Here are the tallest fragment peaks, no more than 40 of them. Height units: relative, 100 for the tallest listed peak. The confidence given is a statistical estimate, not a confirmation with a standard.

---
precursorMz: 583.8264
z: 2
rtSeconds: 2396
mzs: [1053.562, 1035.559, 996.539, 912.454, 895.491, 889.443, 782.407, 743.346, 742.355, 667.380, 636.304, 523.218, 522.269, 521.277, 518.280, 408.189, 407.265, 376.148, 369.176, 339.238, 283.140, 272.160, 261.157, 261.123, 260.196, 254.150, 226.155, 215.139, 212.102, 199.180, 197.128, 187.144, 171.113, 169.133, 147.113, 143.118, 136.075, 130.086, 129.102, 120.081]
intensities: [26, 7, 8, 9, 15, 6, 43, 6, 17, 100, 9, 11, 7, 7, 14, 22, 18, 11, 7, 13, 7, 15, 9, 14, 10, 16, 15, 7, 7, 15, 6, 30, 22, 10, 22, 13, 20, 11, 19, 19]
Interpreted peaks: 147.113 -> y1, 260.196 -> y2, 407.265 -> y3, 667.380 -> y5, 782.407 -> y6, 895.491 -> y7, 996.539 -> y8, 1053.562 -> y9, 171.113 -> b2, 272.160 -> b3, 129.102 -> y1-H2O, 130.086 -> y1-NH3, 1035.559 -> y9-H2O, 518.280 -> y9-H2O++, 254.150 -> b3-H2O, 889.443 -> b8-H2O, 143.118 -> a2, 187.144 -> internal TI-CO, 197.128 -> internal TI-H2O, 215.139 -> internal TI, 261.123 -> internal PY, 261.157 -> internal FI, 376.148 -> internal DPY, 408.189 -> internal PYF, 521.277 -> internal PYFI, 523.218 -> internal DPYF, 120.081 -> F immonium, 136.075 -> Y immonium
Candidate sequences:
1. LGTIDPYFIK - very strong
Calculated mass: 1165.6383 Da
Matched intensity: 81%
Precursor neutral mass: 1165.638 Da

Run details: The protease used was trypsin. MS/MS on Q Exactive HF, fragmentation by HCD.